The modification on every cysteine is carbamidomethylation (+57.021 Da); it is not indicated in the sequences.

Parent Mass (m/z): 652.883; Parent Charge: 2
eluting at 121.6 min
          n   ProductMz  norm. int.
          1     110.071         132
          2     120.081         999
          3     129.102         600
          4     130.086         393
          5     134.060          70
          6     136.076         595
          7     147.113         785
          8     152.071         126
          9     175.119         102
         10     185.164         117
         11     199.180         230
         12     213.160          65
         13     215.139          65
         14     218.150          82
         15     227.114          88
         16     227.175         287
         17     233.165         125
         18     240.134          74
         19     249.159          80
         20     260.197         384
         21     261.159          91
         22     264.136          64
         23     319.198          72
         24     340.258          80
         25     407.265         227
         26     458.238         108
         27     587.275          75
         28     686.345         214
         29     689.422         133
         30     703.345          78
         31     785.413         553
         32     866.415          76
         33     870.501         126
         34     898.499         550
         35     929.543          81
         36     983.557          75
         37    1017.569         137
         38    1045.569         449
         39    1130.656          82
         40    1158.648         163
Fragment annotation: {"120.081": "Imm-F", "129.102": "y1-18", "130.086": "y1-17", "147.113": "y1", "185.164": "internal VI-28", "213.160": "internal VI", "227.114": "b2-17", "233.165": "internal IF-28", "260.197": "y2", "261.159": "internal IF", "407.265": "y3", "458.238": "b4", "587.275": "b5", "686.345": "b6", "785.413": "b7", "870.501": "a8", "898.499": "b8", "1017.569": "a9", "1045.569": "b9", "1130.656": "a10", "1158.648": "b10"}
Match: SRVDEVVIFLK (firm, 99%)
Monoisotopic mass: 1303.7500 Da
Intensity explained: 72%
Bonds covered: 7 of 10
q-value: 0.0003
Source protein: FUN14 domain-containing protein 2 (FUNDC2, A0A674HQH3)
Location: 247-257
Organism: Taeniopygia guttata
Precursor neutral mass: 1303.751 Da
Order taken from the database: S1-D4

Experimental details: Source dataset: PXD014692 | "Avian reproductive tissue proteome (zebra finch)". Source organism: Taeniopygia guttata. Sample details: run type: fraction series; extract: RIPA buffer protein extract, SDS-PAGE in-gel tryptic digest. Proteins were proteolysed with trypsin. Fragmentation was carried out by HCD, with Q Exactive as the instrument.